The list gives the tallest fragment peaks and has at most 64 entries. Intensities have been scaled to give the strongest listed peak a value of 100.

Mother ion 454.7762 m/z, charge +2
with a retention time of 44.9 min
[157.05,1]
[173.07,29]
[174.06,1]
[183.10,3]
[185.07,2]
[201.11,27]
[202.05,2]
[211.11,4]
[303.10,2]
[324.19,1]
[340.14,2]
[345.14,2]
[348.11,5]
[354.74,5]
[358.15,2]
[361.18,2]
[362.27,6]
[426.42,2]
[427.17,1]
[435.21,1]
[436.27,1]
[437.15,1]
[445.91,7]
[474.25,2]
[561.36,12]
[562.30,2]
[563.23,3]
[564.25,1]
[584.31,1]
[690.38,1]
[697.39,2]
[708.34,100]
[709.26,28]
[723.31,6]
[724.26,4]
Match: SIFSILTK (98%)
PTMs: none | Theoretical neutral mass: 907.5379 Da | Precursor mass error: -0.0 ppm | Intensity explained: 81% | Backbone bonds with an ion: 3 of 7 | Precursor neutral mass: 907.538 Da | Residues whose order the peaks leave open: S1-I2, I5-K8
Fragment matches: 173.07 a2 | 183.10 b2-H2O | 201.11 b2 | 348.11 b3 | 354.74 y6++ | 435.21 b4 | 445.91 parent-H2O++ | 561.36 y5 | 562.30 y5 isotope | 708.34 y6 | 709.26 y6 isotope

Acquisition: Sample conditions: run type: standard; material: synthetic tryptic peptide pool. Fragment spectra were generated by CID and measured on Orbitrap Fusion ETD. Fragment tolerance: 0.5 m/z. These are synthetic peptides, not a digest.